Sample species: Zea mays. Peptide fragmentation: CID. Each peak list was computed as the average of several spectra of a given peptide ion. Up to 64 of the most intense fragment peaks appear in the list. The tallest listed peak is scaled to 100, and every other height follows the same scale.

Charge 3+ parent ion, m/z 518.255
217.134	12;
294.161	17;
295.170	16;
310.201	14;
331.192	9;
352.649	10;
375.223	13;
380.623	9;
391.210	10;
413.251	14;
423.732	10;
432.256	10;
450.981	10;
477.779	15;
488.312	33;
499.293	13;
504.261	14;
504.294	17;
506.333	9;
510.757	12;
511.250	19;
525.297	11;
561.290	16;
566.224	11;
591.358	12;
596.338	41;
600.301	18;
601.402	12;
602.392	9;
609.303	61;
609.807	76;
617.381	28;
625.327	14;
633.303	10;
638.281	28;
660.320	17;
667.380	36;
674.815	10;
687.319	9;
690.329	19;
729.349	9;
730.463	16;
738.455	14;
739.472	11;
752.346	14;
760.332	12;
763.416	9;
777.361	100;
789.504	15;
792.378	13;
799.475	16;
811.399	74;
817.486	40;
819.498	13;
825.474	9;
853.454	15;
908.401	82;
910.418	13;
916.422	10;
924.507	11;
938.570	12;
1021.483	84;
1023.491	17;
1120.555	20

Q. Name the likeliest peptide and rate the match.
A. FGMPVLMSEEEKR
Match confidence: 99%

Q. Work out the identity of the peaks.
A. 511.250 [y8++] | 561.290 [y4] | 600.301 [y10-H2O++] | 609.303 [y10++] | 609.807 [y10++ M+1] | 674.815 [y11++] | 690.329 [y5] | 760.332 [y6-NH3] | 777.361 [y6] | 908.401 [y7] | 1021.483 [y8] | 1120.555 [y9]

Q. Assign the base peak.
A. The ion y6 accounts for m/z 777.361: the last 6 residues (SEEEKR), charge 1+.